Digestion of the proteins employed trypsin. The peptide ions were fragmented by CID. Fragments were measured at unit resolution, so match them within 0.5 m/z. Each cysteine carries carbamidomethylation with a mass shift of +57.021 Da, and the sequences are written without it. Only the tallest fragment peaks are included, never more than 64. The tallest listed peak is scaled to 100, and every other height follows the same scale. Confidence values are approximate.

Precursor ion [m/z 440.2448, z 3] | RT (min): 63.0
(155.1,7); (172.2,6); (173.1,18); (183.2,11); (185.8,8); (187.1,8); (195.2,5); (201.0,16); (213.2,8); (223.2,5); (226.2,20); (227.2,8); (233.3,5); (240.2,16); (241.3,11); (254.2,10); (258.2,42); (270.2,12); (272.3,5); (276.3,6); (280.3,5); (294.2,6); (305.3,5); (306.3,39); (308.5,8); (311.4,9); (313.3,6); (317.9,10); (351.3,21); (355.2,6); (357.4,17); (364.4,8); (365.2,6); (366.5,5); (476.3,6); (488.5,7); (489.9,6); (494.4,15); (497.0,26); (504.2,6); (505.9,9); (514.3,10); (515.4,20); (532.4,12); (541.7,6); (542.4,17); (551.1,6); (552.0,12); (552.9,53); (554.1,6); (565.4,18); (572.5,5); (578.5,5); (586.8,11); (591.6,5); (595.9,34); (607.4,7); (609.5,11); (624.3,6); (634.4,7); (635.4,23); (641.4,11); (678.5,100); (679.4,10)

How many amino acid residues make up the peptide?
Number of residues: 11.

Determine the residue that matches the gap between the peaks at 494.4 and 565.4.
A difference of 71.0 is observed; it matches alanine (A), residue mass 71.0.

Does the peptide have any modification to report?
No modification to report.

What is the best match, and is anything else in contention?
KYSDFIAHPIK
Posterior probability: 0.99

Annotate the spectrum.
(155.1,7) ?; (172.2,6) ?; (173.1,18) ?; (183.2,11) ?; (185.8,8) ?; (187.1,8) ?; (195.2,5) ?; (201.0,16) ?; (213.2,8) ?; (223.2,5) ?; (226.2,20) ?; (227.2,8) ?; (233.3,5) ?; (240.2,16) ?; (241.3,11) ?; (254.2,10) ?; (258.2,42) ?; (270.2,12) ?; (272.3,5) ?; (276.3,6) ?; (280.3,5) ?; (294.2,6) ?; (305.3,5) ?; (306.3,39) ?; (308.5,8) ?; (311.4,9) ?; (313.3,6) ?; (317.9,10) ?; (351.3,21) a(3); (355.2,6) ?; (357.4,17) y(3); (364.4,8) ?; (365.2,6) ?; (366.5,5) ?; (476.3,6) ?; (488.5,7) ?; (489.9,6) ?; (494.4,15) y(4); (497.0,26) ?; (504.2,6) ?; (505.9,9) ?; (514.3,10) y(9)(2+); (515.4,20) ?; (532.4,12) ?; (541.7,6) ?; (542.4,17) ?; (551.1,6) ?; (552.0,12) ?; (552.9,53) ?; (554.1,6) ?; (565.4,18) y(5); (572.5,5) ?; (578.5,5) ?; (586.8,11) b(10)(2+) or y(10)-18(2+); (591.6,5) ?; (595.9,34) y(10)(2+); (607.4,7) ?; (609.5,11) ?; (624.3,6) b(5)-17; (634.4,7) ?; (635.4,23) ?; (641.4,11) b(5); (678.5,100) y(6); (679.4,10) y(6) 13C

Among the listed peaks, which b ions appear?
b5.

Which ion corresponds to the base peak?
m/z 678.5 is due to y(6), that is, the last 6 residues (IAHPIK), charge 1+.

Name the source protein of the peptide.
Chaperone protein HtpG (htpG, P61184, Bdellovibrio bacteriovorus), residues 201 to 211.

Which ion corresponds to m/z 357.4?
m/z 357.4 represents y(3), namely the last 3 residues (PIK), charge 1+.